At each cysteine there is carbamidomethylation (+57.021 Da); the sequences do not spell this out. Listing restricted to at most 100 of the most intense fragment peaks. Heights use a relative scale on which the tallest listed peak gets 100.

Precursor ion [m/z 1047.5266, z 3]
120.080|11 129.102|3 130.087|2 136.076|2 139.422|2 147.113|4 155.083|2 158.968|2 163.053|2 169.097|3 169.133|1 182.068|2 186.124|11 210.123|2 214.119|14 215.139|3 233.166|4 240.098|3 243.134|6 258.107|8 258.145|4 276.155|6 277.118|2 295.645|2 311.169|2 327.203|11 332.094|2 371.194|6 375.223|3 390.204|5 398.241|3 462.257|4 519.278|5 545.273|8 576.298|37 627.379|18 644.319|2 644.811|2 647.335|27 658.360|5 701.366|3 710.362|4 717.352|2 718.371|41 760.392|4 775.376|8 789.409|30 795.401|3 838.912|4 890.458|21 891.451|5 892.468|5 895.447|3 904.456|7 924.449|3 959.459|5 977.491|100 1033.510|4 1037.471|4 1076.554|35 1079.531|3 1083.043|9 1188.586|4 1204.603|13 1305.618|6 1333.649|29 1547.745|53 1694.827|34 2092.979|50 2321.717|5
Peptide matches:
  NVLAM(+15.99)ISSDKETIEFIEQVSTAAAGGSVEK (99%)
Modifications: oxidation on M5 | Theoretical neutral mass: 3139.5595 Da | Error: -0.5 ppm | Explained intensity: 78% | Backbone bonds with an ion: 23 of 29 | Species: Drosophila melanogaster | Measured neutral mass: 3139.558 Da
Interpreted peaks: 120.080 imm F, 129.102 y1-H2O, 130.087 y1-NH3, 147.113 y1, 186.124 a2, 214.119 b2, 215.139 internal TI, 240.098 internal EQ-H2O, 243.134 internal IE, 258.107 internal EQ, 258.145 y2-H2O, 276.155 y2, 277.118 internal EF, 327.203 b3, 371.194 internal IEQ, 375.223 y3, 390.204 internal IEF, 398.241 b4, 462.257 y4, 519.278 y5, 545.273 b5, 576.298 y6, 644.319 b12-H2O(2+), 644.811 b12-NH3(2+), 647.335 y7, 658.360 b6, 718.371 y8, 789.409 y9, 838.912 b15-H2O(2+), 890.458 y10, 895.447 b16-H2O(2+), 904.456 b16(2+), 977.491 y11, 1033.510 y20(2+), 1076.554 y12, 1204.603 b11, 1305.618 b12, 1333.649 y14, 1547.745 b14, 1694.827 b15

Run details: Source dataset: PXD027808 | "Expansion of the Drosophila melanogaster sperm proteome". The sample comes from Drosophila melanogaster. The sample: strain: w1118; material: sperm from seminal vesicles; time: 7 days old; medium: cornmeal medium. Protein digestion was performed with trypsin. Instrument: Q Exactive.